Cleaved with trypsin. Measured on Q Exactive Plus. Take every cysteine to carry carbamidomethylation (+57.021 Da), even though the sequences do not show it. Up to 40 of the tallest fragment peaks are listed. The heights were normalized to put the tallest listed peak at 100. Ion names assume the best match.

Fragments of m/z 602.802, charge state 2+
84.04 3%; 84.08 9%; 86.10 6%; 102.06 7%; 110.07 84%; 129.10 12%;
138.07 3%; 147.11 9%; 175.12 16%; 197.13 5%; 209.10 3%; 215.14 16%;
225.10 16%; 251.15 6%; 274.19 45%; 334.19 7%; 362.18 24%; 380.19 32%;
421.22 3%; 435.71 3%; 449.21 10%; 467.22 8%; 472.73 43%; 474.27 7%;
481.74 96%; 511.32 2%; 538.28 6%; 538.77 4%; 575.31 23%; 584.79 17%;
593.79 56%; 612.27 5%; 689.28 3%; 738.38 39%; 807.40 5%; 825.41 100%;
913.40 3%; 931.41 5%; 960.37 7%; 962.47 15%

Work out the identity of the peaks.
175.12 → y1 +R
274.19 → y2 +V
474.27 → y4 +AE
575.31 → y5 +T
738.38 → y6 +Y
825.41 → y7 +S
962.47 → y8 +H
481.74 → y8++
538.28 → y9++ +L
380.19 → b3 +ELH
467.22 → b4 +S
931.41 → b8
807.40 → y7-H2O
472.73 → y8-H2O++
362.18 → b3-H2O
449.21 → b4-H2O
612.27 → b5-H2O
913.40 → b8-H2O
102.06 → a1
215.14 → a2
593.79 → p-H2O++
225.10 → int(HS)
251.15 → int(LH)
84.04 → immonium E-H2O
86.10 → immonium L/I
110.07 → immonium H

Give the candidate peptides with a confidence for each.
ELHSYTAEVR - 0.99